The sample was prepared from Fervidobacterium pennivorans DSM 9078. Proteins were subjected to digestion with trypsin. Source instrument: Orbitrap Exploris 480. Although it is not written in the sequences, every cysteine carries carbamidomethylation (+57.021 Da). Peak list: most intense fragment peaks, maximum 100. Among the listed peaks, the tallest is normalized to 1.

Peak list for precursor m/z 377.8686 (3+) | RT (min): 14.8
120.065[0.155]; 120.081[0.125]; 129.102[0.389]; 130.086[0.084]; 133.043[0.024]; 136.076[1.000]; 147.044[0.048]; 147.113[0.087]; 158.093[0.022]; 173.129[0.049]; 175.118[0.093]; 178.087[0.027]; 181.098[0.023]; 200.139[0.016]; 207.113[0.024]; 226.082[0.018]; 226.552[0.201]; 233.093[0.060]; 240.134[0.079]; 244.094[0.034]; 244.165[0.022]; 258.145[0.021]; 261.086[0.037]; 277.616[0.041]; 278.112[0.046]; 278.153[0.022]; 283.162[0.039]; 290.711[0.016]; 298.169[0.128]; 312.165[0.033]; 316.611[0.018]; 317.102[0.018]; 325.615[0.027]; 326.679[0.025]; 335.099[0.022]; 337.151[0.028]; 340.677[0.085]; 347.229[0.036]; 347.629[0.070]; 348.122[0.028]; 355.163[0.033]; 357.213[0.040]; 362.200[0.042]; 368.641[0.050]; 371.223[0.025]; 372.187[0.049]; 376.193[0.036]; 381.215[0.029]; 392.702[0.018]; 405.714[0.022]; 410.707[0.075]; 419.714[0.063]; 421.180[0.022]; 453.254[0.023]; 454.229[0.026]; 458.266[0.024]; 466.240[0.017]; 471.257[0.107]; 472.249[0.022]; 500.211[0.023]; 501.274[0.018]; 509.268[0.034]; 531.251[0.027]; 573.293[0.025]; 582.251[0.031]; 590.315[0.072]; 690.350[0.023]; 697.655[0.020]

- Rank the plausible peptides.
  SLREHGASFK
Match probability: 98%

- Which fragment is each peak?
  147.113 y1 | 381.215 y3 | 509.268 y5 | 466.240 y8++ | 312.165 b5++ | 340.677 b6++ | 376.193 b7++ | 419.714 b8++ | 129.102 y1-H2O | 130.086 y1-NH3 | 410.707 b8-H2O++ | 173.129 a2 | 372.187 parent-NH3+++ | 120.081 immonium F

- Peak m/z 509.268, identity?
  m/z 509.268 corresponds to y5, i.e. the last 5 residues (GASFK), charge 1+.

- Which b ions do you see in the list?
  b5, b6, b7 and b8.

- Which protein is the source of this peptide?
  SsrA-binding protein (smpB, H9U9N1), residues 33 to 42.